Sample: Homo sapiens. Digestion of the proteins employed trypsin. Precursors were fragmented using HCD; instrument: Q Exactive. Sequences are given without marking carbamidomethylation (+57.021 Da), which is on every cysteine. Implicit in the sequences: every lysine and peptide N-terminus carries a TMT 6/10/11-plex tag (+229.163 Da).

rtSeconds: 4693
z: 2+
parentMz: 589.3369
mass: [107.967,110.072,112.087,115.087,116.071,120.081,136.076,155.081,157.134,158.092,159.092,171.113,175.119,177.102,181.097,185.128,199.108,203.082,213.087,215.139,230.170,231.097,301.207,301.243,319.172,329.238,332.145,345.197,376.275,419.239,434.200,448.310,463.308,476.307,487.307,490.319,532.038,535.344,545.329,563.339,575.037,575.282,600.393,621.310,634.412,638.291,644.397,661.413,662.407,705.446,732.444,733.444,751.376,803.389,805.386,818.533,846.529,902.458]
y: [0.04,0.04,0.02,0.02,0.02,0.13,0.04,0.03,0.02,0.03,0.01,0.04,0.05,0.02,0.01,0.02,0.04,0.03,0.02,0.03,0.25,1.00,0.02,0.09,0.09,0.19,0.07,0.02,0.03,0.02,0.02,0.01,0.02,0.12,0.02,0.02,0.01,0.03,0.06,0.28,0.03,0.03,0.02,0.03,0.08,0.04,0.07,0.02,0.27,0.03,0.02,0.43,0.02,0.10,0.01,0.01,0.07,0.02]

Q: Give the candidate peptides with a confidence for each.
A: VFSVAITPD 99%

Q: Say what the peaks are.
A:
120.081,immonium F
157.134,internal AI-CO
171.113,internal VA
181.097,internal TP-H2O
185.128,internal AI
199.108,internal TP
213.087,y2-H2O
215.139,internal IT
230.170,whole tag
231.097,y2
301.243,a1
329.238,b1
332.145,y3
448.310,a2
476.307,b2
535.344,a3
545.329,b3-H2O
563.339,b3
634.412,a4
644.397,b4-H2O
662.407,b4
705.446,a5
733.444,b5
818.533,a6
846.529,b6

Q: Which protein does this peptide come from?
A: Collagen alpha-1(VI) chain (COL6A1, P12109), residues 186 to 194.

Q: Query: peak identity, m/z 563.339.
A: At m/z 563.339 the ion is b3, which denotes the first 3 residues (VFS), charge 1+.